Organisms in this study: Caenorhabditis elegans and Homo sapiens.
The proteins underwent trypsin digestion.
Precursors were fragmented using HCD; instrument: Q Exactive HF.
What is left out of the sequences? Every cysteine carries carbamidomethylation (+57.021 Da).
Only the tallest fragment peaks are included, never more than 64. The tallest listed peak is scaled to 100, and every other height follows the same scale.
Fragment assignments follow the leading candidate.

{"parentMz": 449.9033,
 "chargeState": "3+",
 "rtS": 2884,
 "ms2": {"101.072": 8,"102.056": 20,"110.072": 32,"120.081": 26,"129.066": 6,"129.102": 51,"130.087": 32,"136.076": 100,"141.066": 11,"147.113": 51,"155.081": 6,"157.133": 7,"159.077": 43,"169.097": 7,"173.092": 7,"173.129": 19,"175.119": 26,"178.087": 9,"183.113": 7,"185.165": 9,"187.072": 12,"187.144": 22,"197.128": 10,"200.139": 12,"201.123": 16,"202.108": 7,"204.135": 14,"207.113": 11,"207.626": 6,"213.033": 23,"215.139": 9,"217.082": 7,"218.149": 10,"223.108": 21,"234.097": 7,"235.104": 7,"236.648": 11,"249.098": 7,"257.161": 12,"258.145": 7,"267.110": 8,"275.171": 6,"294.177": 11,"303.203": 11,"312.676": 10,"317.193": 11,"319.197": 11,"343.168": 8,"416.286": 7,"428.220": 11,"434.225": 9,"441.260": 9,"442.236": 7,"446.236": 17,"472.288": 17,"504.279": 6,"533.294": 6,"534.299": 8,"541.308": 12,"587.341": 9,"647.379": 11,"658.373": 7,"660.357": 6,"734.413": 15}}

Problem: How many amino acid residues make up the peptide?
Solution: 12 residues.

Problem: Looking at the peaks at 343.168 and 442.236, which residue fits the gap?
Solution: The gap amounts to 99.068; the matching residue is valine (V) at residue mass 99.068.

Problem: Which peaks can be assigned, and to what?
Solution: 147.11 y1+ +K; 303.20 y3+ +GV; 416.29 y4+ +I; 660.36 y6+ +DE; 187.07 b2+ +AD; 343.17 b3+ +R; 442.24 b4+ +V; 541.31 b5+ +V; 129.10 y1-H2O+; 130.09 y1-NH3+; 159.08 a2+; 102.06 immonium E

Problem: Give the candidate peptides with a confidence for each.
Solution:
* ADRVVM(+15.99)DEIGVK (99%)

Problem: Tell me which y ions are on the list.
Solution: y1, y3, y4 and y6.

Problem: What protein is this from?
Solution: Signal peptidase complex subunit 3 (spcs-3, P34525, Caenorhabditis elegans), residues 113 to 124.

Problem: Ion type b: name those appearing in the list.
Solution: b2, b3, b4 and b5.